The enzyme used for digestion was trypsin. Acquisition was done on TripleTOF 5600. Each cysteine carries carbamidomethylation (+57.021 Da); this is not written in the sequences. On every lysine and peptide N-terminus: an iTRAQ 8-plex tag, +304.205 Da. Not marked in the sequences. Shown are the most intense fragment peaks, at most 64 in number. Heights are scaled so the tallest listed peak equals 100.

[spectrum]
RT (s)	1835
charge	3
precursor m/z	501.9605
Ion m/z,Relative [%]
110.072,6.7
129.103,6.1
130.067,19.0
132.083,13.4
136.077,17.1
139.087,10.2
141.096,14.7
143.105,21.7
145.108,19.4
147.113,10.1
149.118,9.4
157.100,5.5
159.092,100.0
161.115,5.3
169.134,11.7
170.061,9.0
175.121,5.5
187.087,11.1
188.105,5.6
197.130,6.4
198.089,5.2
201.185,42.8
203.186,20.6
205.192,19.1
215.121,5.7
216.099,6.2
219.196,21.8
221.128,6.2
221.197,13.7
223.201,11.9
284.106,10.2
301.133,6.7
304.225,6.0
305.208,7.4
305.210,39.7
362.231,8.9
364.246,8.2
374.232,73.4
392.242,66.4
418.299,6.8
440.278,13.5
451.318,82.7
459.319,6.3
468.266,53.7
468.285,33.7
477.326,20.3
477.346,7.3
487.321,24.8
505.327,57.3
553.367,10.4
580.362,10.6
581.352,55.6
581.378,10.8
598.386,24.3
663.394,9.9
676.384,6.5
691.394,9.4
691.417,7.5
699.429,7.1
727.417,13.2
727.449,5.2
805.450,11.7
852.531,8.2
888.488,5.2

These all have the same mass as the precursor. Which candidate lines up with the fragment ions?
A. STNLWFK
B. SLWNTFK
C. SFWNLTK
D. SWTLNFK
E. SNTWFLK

Candidate B.

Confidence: almost certain
Annotation: 159.09 -> imm. W; 451.32 -> y1; 392.24 -> b1; 505.33 -> b2; 581.35 -> y2-NH3; 305.21 -> whole tag; 487.32 -> b2-H2O; 598.39 -> y2; 477.33 -> a2; 805.45 -> b4; 364.25 -> a1; 691.42 -> b3; 699.43 -> y3; 888.49 -> b5-H2O